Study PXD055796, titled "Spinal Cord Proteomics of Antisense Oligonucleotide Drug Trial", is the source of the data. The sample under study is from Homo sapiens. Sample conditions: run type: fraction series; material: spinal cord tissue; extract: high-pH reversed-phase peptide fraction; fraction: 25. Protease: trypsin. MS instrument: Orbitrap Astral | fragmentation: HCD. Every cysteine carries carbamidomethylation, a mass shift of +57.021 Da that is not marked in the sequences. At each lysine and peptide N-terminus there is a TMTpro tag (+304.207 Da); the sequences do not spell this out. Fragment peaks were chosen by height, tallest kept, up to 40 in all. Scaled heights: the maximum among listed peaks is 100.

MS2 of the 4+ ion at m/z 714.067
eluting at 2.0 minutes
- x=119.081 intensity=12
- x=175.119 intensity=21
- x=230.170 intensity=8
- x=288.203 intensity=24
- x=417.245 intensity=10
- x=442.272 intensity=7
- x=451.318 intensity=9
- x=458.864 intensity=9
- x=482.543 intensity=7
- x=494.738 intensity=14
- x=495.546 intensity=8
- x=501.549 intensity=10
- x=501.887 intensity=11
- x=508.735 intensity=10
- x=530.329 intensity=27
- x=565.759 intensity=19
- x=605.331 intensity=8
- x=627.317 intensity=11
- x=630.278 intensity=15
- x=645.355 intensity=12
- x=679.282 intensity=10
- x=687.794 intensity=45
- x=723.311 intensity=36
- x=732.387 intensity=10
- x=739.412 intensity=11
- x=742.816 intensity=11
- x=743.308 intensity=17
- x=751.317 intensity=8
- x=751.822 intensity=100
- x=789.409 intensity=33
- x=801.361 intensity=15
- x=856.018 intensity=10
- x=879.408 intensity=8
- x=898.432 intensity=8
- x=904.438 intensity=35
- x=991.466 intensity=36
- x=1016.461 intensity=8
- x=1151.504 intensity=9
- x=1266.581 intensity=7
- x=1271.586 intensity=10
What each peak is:
175.119,y1
288.203,y2
417.245,y3
442.272,b1
458.864,b8³⁺
482.543,b9³⁺
501.549,b10³⁺
501.887,b10³⁺ 13C
508.735,b5²⁺
530.329,y4
565.759,b6²⁺
605.331,b2
630.278,b7²⁺
645.355,y5
679.282,b8-NH3²⁺
687.794,b8²⁺
723.311,b9²⁺
732.387,y6
742.816,b10-H2O²⁺
743.308,b10-NH3²⁺
751.822,b10²⁺
789.409,y7
801.361,b11²⁺
856.018,b20³⁺
879.408,b4
904.438,y8
991.466,y9
1016.461,b5
1151.504,y10
First choice: HYCNHNEDAGVTCSDGSDLELR
Probability correct: 0.99
Other candidates: n/a
Monoisotopic mass: 2852.2415 Da | Cleavages seen: 20 of 21 | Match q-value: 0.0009 | From protein: Scavenger receptor cysteine-rich type 1 protein M130 (CD163, Q86VB7) | Protein positions: 353-374 | Taxon: Homo sapiens | Residues whose order the peaks leave open: C3-N4